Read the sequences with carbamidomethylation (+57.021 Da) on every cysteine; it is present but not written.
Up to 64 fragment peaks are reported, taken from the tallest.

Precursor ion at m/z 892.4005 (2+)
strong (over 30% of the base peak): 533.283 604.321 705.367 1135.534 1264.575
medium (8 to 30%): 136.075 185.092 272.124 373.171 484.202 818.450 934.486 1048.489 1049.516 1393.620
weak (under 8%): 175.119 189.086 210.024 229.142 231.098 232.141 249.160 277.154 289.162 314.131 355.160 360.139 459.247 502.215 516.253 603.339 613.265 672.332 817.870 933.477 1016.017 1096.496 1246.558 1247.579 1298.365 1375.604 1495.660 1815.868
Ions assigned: 175.119: y1 +R; 232.141: y2 +G; 289.162: y3 +G; 533.283: y5 +PF; 604.321: y6 +A; 705.367: y7 +T; 818.450: y8 +L; 933.477: y9 +D; 1048.489: y10 +D; 1135.534: y11 +S; 1264.575: y12 +E; 1393.620: y13 +E; 189.086: b2 +ST; 1495.660: b14; 516.253: y5-NH3; 1246.558: y12-H2O; 1375.604: y13-H2O; 272.124: b3-H2O; 373.171: b4-H2O; 502.215: b5-H2O; 231.098: internal TE; 360.139: internal TEE
Top candidate: STTTEESDDLTAPFGGR
P(correct): 99%
Competing matches: none
Modifications: none; Elemental formula: C73H114N20O32; Calculated monoisotopic mass: 1782.7908 Da; Mass error: -2.4 ppm; Explained intensity: 78%; Backbone bonds with an ion: 13 of 16; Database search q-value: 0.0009; Protein match: Isocitrate dehydrogenase [NAD] subunit, mitochondrial (NEMVEDRAFT_v1g173016, A7SPW9); Residues: 49-65; Peptide ends: one end was not made by the enzyme; Order not shown by the fragments: S1-T2, P13-F14

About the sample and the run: Sample from Nematostella vectensis. The digesting enzyme was trypsin. Measured on Q Exactive. The peak lists were processed by MaxQuant, which moves fragments of known charge to their 1+ m/z.